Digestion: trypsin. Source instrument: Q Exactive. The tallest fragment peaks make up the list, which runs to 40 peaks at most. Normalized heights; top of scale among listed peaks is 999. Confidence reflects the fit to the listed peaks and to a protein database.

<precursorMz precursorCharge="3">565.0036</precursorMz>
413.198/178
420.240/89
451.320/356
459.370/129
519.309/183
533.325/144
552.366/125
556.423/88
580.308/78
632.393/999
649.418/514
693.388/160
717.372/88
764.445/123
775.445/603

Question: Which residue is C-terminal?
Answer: Residue: lysine (K).

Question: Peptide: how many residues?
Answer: Residue count: 10.

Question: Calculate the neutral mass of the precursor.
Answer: 1691.989 Da, from (m/z − 1.00728) × 3.

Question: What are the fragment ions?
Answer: {"y1": 451.320, "y2": 552.366, "y3": 649.418, "y4": 764.445, "b1": 420.240, "b2": 519.309, "b3": 632.393}

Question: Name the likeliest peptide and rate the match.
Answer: [+304.2071]-DVLPTVDPTK[+304.2071] (firm)

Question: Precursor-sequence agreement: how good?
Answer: By calculation the m/z is 565.0058, which means an error of -3.8 ppm.

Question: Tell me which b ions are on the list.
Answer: b1, b2 and b3.

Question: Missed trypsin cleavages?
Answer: It has none.